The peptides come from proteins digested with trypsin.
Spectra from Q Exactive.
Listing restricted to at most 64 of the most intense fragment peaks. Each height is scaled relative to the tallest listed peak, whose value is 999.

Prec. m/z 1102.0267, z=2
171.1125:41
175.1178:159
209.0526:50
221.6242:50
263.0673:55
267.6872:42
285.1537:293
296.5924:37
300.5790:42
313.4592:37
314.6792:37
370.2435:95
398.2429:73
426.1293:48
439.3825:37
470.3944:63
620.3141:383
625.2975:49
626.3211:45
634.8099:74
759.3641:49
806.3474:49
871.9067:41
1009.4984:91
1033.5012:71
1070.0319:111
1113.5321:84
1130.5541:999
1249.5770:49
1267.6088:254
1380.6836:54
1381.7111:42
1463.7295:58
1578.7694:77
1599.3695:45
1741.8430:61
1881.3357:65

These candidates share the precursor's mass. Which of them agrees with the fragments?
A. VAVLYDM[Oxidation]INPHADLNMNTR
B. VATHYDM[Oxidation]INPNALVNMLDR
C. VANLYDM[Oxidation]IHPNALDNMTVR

C, which is VANLYDM[Oxidation]IHPNALDNMTVR. Matched ions (b and y): 2 for A, 2 for B and 8 for C.

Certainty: 0.99
Fragment matches: [(175.1178, "y1+"), (620.3141, "y5+"), (1033.5012, "y9+"), (1130.5541, "y10+"), (1267.6088, "y11+"), (1380.6836, "y12+"), (171.1125, "b2+"), (285.1537, "b3+"), (1113.5321, "y10-NH3+"), (1463.7295, "y13-CH4SO+"), (759.3641, "b7-CH4SO+"), (1009.4984, "b9-CH4SO+"), (1070.0319, "parent-CH4SO++"), (263.0673, "DM[Oxidation] internal"), (426.1293, "YDM[Oxidation] internal")]